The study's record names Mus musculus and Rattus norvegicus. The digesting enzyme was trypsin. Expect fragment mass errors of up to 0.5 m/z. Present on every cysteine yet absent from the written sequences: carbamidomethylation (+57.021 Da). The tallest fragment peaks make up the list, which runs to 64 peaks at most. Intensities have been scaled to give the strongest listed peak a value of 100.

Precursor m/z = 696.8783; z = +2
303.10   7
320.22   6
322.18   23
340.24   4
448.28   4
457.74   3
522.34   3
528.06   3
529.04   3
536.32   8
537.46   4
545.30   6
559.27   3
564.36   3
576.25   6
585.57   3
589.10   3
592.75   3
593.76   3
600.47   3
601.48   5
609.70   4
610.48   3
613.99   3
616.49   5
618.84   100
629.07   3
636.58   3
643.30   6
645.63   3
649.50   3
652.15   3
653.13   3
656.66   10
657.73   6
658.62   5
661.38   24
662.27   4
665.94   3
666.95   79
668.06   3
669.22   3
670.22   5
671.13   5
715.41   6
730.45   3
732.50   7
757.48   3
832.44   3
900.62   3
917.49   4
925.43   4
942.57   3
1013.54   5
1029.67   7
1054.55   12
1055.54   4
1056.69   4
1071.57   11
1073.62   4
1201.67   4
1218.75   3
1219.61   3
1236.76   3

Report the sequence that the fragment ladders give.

The 2+ precursor ion, m/z 696.8783, has neutral mass 1391.742 Da.

y ladder as read from the C-terminus, with water plus a proton (19.018) as the base:
y2 322.18: +303.16 = a gap that may be F + R, or M(+15.99) + R (this step gives no order)
y4 564.36: +242.18 = a gap that may be E + L/I, or K/Q + N (this step gives no order)
y5 661.38: +97.02 = P
y? 1073.62: +412.24 = a gap (residues unknown)
Last y ion to MH+: 319.13 = a gap that may be R + Y (this step gives no order)

b series | from N-terminus | start H+ (1.007):
b2 320.22: +319.21 = a gap that may be R + Y (this step gives no order)
b3 448.28: +128.06 = K/Q
b4 576.25: +127.97 = K/Q
b5 732.50: +156.25 = R
b7 942.57: +210.07 = a gap that may be L/I + P (this step gives no order)
b8 1071.57: +129.00 = E
b9 1218.75: +147.18 = F
From: last b ion; to: whole peptide (MH+ - H2O); difference: 155.99 = R

Given the precursor mass, the b ion at 942.57 and the y ion at 564.36 break bonds that are 113.17 apart: L/I

Result: [gap 319.21](K/Q)(K/Q)RPLEFR, incomplete where a mass is shown. Any L could be I.

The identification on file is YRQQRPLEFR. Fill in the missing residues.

319.21 = YR (calculated 319.164)
Whole peptide: calculated 1391.742 Da, measured 1391.742.

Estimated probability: 99%
Identified fragments: b2-17 (303.10), b2 (320.22), y2 (322.18), b3 (448.28), b8^2 (536.32), b4-17 (559.27), y4 (564.36), b4 (576.25), y5-18 (643.30), y5 (661.38), y5+i (662.27), b5-17 (715.41), b5 (732.50), b7-17 (925.43), b7 (942.57), b8-17 (1054.55), b8 (1071.57), y8 (1073.62), b9-17 (1201.67), b9 (1218.75)